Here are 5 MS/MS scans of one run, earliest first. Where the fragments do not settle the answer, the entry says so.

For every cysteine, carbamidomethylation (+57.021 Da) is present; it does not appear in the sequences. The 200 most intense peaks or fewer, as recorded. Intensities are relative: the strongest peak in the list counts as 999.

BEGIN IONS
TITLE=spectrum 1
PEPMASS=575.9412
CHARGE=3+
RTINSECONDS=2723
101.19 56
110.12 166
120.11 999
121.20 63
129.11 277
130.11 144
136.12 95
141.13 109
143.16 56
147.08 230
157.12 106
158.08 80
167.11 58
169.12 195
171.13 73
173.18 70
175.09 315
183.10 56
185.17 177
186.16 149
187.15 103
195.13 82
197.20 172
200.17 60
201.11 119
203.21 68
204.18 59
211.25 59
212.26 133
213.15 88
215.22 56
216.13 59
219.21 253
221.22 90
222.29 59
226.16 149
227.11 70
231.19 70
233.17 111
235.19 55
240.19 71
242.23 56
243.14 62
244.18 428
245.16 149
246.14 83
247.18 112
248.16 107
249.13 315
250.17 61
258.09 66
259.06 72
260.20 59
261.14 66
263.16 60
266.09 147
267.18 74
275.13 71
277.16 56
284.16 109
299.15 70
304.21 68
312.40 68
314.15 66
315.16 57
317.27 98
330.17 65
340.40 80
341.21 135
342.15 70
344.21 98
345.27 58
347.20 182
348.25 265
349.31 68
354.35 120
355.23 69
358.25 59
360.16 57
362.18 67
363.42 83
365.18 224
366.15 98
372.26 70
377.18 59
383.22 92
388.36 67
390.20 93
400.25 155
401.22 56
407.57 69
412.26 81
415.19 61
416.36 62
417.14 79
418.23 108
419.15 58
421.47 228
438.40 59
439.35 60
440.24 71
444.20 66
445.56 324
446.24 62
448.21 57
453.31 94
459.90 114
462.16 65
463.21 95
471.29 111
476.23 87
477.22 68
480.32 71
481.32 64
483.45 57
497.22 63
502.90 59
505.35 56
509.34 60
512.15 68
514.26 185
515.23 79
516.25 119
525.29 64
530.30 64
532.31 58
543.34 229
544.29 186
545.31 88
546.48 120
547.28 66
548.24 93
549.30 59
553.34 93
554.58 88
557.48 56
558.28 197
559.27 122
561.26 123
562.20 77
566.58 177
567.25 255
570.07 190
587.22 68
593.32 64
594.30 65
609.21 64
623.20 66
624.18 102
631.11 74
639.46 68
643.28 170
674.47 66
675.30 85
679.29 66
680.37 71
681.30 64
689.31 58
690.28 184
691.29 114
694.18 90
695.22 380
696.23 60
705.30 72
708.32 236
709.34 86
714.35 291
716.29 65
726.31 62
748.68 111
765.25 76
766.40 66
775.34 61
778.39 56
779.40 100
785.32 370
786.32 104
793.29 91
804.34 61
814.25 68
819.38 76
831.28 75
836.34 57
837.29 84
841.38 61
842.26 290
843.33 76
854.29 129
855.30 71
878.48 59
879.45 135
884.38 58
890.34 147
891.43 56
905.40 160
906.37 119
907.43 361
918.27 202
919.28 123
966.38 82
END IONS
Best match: HHDYAAFVAAENPQR (prob. 99%)
Modified residues: none
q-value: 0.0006
Measured neutral mass: 1724.802 Da
Identified fragments:
m/z 175.09: y1
m/z 400.25: y3
m/z 514.26: y4
m/z 643.28: y5
m/z 714.35: y6
m/z 785.32: y7
m/z 884.38: y8
m/z 516.25: y9^2
m/z 275.13: b2
m/z 390.20: b3
m/z 624.18: b5
m/z 695.22: b6
m/z 348.25: b6^2
m/z 842.26: b7
m/z 471.29: b8^2
m/z 120.11: immonium F
m/z 136.12: immonium Y
m/z 401.22: y3+i
m/z 515.23: y4+i
m/z 696.23: b6+i
m/z 786.32: y7+i
m/z 843.33: b7+i

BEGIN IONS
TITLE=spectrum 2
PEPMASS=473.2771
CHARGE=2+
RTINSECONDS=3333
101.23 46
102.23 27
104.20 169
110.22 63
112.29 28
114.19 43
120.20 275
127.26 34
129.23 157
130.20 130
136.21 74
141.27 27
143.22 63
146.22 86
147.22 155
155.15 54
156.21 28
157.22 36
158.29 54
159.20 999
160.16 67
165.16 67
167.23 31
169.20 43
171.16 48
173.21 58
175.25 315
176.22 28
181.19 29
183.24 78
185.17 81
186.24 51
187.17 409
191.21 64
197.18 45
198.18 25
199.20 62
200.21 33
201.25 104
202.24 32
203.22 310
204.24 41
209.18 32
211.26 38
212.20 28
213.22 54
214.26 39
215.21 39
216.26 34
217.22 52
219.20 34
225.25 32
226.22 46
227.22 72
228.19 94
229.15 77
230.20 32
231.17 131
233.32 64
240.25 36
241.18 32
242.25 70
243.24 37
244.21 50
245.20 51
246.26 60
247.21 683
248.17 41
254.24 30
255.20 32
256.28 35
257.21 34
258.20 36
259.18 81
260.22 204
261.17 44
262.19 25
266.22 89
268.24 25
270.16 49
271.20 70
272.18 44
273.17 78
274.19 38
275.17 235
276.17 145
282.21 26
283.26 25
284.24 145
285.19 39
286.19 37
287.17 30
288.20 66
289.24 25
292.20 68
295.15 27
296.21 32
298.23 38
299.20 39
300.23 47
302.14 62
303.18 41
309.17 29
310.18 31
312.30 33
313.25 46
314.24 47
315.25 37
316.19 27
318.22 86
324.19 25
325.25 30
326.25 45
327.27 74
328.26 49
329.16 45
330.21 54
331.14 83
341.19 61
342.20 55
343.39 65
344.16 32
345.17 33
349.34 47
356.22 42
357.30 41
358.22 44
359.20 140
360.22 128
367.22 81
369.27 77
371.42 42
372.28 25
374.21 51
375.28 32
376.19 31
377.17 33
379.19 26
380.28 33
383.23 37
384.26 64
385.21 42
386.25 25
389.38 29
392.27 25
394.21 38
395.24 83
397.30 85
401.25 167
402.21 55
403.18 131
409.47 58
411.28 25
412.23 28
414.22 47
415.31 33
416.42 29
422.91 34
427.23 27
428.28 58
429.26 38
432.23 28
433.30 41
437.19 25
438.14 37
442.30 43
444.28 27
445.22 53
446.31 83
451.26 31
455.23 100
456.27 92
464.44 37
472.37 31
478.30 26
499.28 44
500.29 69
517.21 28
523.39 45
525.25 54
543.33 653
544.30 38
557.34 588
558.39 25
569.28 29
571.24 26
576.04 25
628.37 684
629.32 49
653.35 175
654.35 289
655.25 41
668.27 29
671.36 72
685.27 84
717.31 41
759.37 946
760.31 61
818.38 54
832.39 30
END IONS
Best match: no reliable match
Measured neutral mass: 944.540 Da

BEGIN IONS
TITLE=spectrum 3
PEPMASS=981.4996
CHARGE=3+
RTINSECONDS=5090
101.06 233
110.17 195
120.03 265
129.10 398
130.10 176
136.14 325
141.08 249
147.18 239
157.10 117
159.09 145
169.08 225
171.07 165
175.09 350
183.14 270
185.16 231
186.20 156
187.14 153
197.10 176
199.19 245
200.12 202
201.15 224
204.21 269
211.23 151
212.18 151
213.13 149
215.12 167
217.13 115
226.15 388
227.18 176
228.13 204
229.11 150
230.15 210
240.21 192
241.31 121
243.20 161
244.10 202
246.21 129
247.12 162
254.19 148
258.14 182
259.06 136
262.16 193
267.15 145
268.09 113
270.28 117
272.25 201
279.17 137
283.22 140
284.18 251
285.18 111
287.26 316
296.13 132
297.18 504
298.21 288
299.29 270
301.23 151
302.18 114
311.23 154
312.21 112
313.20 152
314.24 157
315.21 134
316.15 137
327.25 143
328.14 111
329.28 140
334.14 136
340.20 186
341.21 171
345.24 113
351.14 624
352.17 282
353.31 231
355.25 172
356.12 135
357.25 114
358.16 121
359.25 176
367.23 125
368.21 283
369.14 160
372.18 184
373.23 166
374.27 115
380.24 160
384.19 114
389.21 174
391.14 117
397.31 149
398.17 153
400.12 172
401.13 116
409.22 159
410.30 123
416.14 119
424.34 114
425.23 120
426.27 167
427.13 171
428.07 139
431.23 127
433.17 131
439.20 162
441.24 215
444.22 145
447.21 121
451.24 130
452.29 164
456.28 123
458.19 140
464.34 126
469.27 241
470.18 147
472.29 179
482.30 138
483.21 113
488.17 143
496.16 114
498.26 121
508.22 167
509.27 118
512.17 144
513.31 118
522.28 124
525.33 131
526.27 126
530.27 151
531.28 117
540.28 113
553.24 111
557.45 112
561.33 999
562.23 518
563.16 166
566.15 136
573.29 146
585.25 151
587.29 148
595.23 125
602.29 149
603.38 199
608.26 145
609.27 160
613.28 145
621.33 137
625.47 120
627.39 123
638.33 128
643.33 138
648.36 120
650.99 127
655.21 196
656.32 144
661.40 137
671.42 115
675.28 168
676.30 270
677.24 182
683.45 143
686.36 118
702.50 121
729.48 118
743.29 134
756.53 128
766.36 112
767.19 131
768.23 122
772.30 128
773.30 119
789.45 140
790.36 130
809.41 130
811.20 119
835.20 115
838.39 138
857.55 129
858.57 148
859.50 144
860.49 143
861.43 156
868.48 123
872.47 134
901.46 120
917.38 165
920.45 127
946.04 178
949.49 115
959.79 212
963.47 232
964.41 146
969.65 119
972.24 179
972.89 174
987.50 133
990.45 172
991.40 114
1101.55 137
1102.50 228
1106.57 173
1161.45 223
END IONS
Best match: none found
Measured neutral mass: 2941.477 Da

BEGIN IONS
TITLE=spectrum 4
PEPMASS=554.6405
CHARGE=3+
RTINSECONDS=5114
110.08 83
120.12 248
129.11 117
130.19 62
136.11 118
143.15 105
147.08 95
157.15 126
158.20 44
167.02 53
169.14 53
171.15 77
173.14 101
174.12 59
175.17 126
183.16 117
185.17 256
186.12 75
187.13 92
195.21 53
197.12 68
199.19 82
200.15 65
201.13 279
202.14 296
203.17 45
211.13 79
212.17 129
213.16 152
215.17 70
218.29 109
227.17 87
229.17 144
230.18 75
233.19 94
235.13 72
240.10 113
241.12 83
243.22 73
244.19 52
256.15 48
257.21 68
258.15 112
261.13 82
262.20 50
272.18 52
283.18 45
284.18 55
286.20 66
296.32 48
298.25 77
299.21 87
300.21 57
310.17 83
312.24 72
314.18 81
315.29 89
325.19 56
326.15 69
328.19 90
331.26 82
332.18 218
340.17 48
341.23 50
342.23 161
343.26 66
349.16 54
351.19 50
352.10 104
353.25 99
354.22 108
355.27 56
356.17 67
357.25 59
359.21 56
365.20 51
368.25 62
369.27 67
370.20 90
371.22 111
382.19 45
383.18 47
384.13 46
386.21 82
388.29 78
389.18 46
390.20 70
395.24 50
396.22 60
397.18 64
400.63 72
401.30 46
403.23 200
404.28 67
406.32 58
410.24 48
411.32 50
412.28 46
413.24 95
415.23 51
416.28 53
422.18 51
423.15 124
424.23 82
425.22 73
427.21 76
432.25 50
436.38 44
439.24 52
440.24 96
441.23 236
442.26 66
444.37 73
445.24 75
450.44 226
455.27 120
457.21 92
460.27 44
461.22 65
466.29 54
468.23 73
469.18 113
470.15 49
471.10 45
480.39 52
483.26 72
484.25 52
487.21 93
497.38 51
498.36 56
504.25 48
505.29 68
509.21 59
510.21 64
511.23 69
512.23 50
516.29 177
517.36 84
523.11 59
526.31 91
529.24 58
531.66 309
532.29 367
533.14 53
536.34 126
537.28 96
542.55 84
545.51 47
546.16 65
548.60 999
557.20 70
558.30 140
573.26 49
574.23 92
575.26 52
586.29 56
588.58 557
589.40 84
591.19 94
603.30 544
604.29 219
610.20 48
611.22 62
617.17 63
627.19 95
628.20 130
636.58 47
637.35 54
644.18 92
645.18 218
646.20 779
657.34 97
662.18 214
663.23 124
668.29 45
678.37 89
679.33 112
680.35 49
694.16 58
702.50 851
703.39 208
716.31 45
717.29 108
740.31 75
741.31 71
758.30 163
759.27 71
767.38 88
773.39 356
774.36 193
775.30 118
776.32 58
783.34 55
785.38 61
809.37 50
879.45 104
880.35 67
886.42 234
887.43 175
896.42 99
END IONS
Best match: no confident match
Measured neutral mass: 1660.900 Da

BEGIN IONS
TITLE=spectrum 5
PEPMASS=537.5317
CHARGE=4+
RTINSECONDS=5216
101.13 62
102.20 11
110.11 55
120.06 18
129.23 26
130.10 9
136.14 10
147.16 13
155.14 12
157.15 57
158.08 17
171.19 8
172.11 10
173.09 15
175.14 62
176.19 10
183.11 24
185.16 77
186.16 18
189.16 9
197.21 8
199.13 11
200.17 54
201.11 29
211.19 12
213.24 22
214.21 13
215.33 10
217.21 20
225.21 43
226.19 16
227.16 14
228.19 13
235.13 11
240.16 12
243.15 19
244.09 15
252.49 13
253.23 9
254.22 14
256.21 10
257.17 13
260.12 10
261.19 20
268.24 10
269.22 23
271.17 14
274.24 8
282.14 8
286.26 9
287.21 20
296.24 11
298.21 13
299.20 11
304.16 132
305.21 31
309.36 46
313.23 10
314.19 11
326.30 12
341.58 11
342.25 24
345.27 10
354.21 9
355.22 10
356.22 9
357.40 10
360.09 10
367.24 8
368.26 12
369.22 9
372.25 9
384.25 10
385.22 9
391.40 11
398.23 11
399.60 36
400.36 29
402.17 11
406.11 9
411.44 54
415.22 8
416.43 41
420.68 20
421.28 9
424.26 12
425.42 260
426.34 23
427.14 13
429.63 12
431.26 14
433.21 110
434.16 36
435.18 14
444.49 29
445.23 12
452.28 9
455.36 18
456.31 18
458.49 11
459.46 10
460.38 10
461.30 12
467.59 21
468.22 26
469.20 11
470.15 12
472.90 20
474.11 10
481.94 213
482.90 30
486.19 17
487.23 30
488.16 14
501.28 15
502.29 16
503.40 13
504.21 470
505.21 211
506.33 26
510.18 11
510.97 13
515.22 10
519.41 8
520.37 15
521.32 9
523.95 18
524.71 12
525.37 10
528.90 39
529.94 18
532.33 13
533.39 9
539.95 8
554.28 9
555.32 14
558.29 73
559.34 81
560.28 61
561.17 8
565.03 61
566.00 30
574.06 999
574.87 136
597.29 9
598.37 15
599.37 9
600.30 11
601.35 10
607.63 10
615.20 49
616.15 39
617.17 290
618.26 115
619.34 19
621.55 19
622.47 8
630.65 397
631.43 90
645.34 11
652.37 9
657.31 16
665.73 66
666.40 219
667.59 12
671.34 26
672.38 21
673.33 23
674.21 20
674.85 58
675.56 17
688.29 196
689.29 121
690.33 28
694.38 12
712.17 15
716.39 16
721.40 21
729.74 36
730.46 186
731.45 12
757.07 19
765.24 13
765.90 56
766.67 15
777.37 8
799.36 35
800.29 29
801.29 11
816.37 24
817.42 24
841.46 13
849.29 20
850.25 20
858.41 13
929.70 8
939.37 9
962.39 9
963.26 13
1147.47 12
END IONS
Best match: unassigned
Measured neutral mass: 2146.098 Da

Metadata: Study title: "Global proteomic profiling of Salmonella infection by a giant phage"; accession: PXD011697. In terms of species, the sample is from Salmonella phage SPN3US. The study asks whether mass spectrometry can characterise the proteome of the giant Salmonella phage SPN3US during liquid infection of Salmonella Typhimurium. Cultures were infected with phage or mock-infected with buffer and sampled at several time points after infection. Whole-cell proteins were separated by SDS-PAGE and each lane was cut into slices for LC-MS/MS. Recorded for this sample: material: cells; medium: M9CA medium with glucose. The protease here was trypsin. Measured on Orbitrap Fusion Lumos. Fragment tolerance: 0.5 m/z.